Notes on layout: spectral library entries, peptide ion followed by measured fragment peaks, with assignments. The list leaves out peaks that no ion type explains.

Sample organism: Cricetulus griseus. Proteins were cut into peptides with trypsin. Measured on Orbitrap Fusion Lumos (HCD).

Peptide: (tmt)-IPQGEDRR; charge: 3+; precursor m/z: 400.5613
157.108 = 3 y1-H2O / 158.092 = 8 y1-NH3 / 166.114 = 26 y2(2+) /
175.119 = 54 y1 / 198.124 = 5 int(PQ-CO) / 215.114 = 4 y3-NH3(2+) /
223.627 = 14 y3(2+) / 226.119 = 12 int(PQ) / 230.170 = 100 tag ion /
283.140 = 3 int(PQG) / 313.209 = 2 y2-H2O / 314.193 = 15 y2-NH3 /
315.259 = 38 a1 / 331.220 = 10 y2 / 343.255 = 97 b1 /
371.683 = 2 y6-H2O(2+) / 372.175 = 3 y6-NH3(2+) / 380.690 = 2 y6(2+) /
420.209 = 4 y7-H2O(2+) / 420.702 = 4 y7-NH3(2+) / 429.215 = 35 y7(2+) /
458.200 = 3 int(GEDR) / 527.209 = 8 int(PQGED) / 558.264 = 4 y4-NH3 /
568.364 = 3 b3 / 614.300 = 5 y5-H2O / 615.284 = 14 y5-NH3 /
625.387 = 4 b4 / 632.311 = 3 y5 / 683.310 = 13 int(PQGEDR) /
743.342 = 6 y6-NH3 / 840.394 = 6 y7-NH3 / 857.421 = 3 y7
Est. probability: 0.99

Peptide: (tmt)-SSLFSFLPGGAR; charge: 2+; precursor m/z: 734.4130
120.081 = 23 imm. F / 158.092 = 8 y1-NH3 / 175.119 = 47 y1 /
212.103 = 13 int(PGG) / 230.170 = 100 tag ion / 283.139 = 22 int(PGGA) /
289.207 = 15 a1 / 303.177 = 6 y3 / 317.202 = 24 b1 /
343.172 = 7 y4-NH3 / 376.239 = 14 a2 / 382.175 = 4 int(FSF) /
404.233 = 32 b2 / 440.224 = 45 y5-NH3 / 457.250 = 36 y5 /
489.322 = 18 a3 / 517.318 = 28 b3 / 570.338 = 8 y6 /
636.389 = 7 a4 / 664.385 = 23 b4 / 751.416 = 35 b5 /
804.434 = 12 y8 / 870.488 = 14 a6 / 880.475 = 11 b6-H2O /
898.484 = 30 b6 / 951.502 = 15 y9 / 1011.572 = 10 b7 /
1064.591 = 7 y10 / 1151.620 = 8 y11
Est. probability: 0.99